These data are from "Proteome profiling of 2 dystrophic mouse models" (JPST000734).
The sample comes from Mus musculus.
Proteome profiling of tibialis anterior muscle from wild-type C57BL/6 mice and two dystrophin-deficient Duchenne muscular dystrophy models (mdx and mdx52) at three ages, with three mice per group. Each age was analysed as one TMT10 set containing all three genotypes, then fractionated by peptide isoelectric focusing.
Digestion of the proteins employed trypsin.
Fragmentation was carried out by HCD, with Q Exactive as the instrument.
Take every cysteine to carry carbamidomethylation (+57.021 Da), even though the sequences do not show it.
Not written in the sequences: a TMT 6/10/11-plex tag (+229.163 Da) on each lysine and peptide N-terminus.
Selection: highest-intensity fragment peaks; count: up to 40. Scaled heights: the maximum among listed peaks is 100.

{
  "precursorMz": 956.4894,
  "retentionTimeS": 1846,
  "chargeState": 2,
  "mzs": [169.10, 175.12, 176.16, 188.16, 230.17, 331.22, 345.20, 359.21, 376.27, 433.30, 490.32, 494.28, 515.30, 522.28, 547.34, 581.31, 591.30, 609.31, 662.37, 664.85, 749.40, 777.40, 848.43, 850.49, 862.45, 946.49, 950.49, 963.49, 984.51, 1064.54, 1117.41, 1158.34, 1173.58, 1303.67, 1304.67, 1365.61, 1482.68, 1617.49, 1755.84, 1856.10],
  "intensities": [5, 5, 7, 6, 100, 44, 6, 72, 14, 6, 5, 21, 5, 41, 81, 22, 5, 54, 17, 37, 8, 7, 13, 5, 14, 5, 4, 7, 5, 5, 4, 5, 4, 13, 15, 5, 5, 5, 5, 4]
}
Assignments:
376.27,y(1) +K
433.30,y(2) +G
490.32,y(3) +G
547.34,y(4) +G
662.37,y(5) +N[+0.9840]
862.45,y(7) +AE
963.49,y(8) +T
1064.54,y(9) +T
1303.67,y(12) +PAA
359.21,b(1) +E
522.28,b(2) +Y
609.31,b(3) +S
777.40,b(5) +PA
848.43,b(6) +A
591.30,b(3)-H2O
331.22,a(1)
494.28,a(2)
581.31,a(3)
749.40,a(5)
169.10,internal PA
230.17,intact tag
1304.67,y(12) isotope
Best match: EYSPAATTAEN[+0.9840]GGGK
Assignment confidence: 99%
Modifications: deamidation on N11
Calculated monoisotopic mass: 1910.9627 Da
Matched intensity: 82%
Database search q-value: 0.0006
Species: Mus musculus